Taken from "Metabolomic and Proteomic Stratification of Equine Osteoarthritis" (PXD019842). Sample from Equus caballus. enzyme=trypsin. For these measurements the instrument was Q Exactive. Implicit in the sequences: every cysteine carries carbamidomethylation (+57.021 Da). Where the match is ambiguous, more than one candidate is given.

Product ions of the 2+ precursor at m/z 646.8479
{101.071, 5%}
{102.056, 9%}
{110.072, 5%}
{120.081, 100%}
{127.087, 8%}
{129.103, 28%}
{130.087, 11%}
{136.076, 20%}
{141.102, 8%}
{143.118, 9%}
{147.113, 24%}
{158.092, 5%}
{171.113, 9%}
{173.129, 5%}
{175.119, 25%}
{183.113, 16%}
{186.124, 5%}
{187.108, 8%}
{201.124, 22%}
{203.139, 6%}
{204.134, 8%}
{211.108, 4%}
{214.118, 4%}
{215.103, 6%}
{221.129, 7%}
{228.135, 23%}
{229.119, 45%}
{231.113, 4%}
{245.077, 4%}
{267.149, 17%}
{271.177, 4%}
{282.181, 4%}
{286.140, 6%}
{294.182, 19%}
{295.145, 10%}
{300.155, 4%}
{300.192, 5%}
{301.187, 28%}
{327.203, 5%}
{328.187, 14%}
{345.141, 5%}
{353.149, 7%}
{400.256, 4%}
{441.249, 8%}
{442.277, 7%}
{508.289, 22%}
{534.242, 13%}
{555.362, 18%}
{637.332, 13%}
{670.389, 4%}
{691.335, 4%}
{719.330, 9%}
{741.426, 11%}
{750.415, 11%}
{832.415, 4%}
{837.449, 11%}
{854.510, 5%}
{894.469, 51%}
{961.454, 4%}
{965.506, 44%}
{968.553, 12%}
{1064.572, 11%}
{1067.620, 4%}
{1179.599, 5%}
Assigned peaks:
| m/z | ion |
|---|---|
| 102.056 | imm. E |
| 136.076 | imm. Y |
| 158.092 | y(1)-NH3 |
| 175.119 | y(1) |
| 201.124 | a(2) |
| 211.108 | b(2)-H2O |
| 228.135 | internal VAG |
| 229.119 | b(2) |
| 271.177 | y(2)-NH3 |
| 286.140 | internal DVA |
| 300.155 | internal LEG |
| 300.192 | a(3) |
| 328.187 | b(3) |
| 508.289 | y(4) |
| 637.332 | y(5) |
| 750.415 | y(6) |
| 837.449 | y(7) |
| 894.469 | y(8) |
| 965.506 | y(9) |
| 1064.572 | y(10) |
| 1179.599 | y(11) |
Peptide: LDVAGSLEGYLR, probability 0.99
Molecular formula: C57H93N15O19 | Calculated mass: 1291.6772 Da | Intensity explained: 42% | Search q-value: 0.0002 | Protein's organism: Equus caballus | Neutral mass: 1291.681 Da